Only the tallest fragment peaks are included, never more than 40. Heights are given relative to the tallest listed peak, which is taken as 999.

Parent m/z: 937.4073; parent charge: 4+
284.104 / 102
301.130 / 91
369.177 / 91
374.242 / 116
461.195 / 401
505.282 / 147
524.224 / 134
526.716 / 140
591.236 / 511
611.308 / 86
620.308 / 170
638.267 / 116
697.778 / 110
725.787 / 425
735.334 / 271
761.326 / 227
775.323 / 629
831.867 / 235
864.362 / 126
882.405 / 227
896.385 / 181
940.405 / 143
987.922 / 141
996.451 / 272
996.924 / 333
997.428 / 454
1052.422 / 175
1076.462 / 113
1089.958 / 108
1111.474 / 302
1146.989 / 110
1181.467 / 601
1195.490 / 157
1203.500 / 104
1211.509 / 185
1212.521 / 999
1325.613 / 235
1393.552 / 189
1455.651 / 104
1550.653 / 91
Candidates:
1. DRDHGGPEGMEPDGVIESNWNEITDNFDDMNLK, high
PTMs: none
Theoretical neutral mass: 3745.5897 Da
Mass error: +2.8 ppm
Cleavages seen: 23 of 32
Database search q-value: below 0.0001
Source protein: RNA helicase (eif4a2, F1R166)
Species: Danio rerio
Annotation: y10 (1212.521), b15^2 (775.323), b11 (1181.467), b11^2 (591.236), b19^2 isotope (997.428), b14^2 (725.787), b9^2 (461.195), b19^2 (996.924), y9 (1111.474), y8 (996.451), y6 (735.334), b16^2 (831.867), y11 (1325.613), y7 (882.405), b13 (1393.552), b22^2 (1211.509), b17^2 (896.385), b10 (1052.422), y5 (620.308), y10-NH3 (1195.490), y4 (505.282), b19-H2O^2 (987.922), b10^2 (526.716), b4 (524.224), b8 (864.362), b6 (638.267), y3 (374.242), b21^2 (1146.989), b20^2 (1089.958), internal PDGV (369.177), internal NW (301.130), internal PDGVIE (611.308)

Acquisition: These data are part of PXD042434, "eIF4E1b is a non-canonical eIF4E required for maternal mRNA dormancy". Sample source (organism): Danio rerio. Enzyme: trypsin. Fragmentation used: HCD.